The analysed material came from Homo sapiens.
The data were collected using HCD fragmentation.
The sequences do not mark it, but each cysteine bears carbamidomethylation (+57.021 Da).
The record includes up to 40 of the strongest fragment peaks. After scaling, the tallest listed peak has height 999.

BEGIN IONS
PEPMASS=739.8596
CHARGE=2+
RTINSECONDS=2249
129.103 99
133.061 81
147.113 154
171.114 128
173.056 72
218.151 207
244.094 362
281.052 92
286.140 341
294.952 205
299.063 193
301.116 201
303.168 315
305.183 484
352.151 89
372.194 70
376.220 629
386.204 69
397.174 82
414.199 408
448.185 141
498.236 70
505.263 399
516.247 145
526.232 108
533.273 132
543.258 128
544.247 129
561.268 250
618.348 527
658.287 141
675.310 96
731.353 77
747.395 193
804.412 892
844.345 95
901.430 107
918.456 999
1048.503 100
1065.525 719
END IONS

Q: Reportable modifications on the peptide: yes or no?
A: No, none.

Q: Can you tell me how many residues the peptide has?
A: It has 14 residues.

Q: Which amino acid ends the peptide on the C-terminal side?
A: It is lysine (K).

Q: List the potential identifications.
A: LGDQFNGELEASAK 99%

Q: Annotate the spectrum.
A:
  129.10 y1-H2O
  147.11 y1
  171.11 b2
  173.06 internal GD
  218.15 y2
  244.09 internal DQ
  286.14 b3
  301.12 internal GDQ
  305.18 y3
  376.22 y4
  386.20 a4
  397.17 b4-NH3
  414.20 b4
  448.19 internal GDQF
  505.26 y5
  533.27 a5
  543.26 b5-H2O
  544.25 b5-NH3
  561.27 b5
  618.35 y6
  658.29 b6-NH3
  675.31 b6
  731.35 prec-NH3^2
  747.40 y7
  804.41 y8
  844.35 b8-NH3
  901.43 y9-NH3
  918.46 y9
  1048.50 y10-NH3
  1065.53 y10

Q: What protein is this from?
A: Bcl-2-like protein 15 (BCL2L15, Q5TBC7), residues 60 to 73.